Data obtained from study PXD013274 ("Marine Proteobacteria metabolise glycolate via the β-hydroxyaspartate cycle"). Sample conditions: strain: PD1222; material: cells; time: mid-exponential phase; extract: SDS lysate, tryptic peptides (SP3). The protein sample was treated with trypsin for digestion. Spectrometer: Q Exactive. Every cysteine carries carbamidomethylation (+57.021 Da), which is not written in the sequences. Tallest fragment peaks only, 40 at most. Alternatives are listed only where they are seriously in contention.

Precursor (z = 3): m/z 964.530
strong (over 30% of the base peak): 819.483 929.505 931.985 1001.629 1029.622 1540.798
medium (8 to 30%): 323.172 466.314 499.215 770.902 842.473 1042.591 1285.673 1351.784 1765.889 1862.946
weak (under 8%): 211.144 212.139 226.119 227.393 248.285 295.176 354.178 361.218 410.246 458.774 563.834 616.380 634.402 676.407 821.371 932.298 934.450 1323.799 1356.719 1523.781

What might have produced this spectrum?
RPIVPAGQPLPPQPSANEISPEALASVR [high]

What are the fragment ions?
y_3 361.218
y_6 616.380
y_8 842.473
y_9 929.505
y_10 1042.591
y_12 1285.673
y_13 1356.719
y_15 1540.798
y_15^2 770.902
y_18 1862.946
y_18^2 931.985
b_4 466.314
b_6 634.402
b_8 819.483
b_8^2 410.246
b_9^2 458.774
b_10 1029.622
b_13 1351.784
y_15-NH3 1523.781
a_10 1001.629
int(PI) 211.144
int(QP) 226.119
int(PPQ) 323.172
int(PAGQ) 354.178
int(PSANE) 499.215

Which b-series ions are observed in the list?
b4, b6, b8, b9, b10 and b13.

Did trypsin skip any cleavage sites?
No.

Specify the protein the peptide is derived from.
GcrA cell cycle regulator (Pden_2043, A1B3P1), residues 110 to 137.

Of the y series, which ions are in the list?
y3, y6, y8, y9, y10, y12, y13, y15 and y18.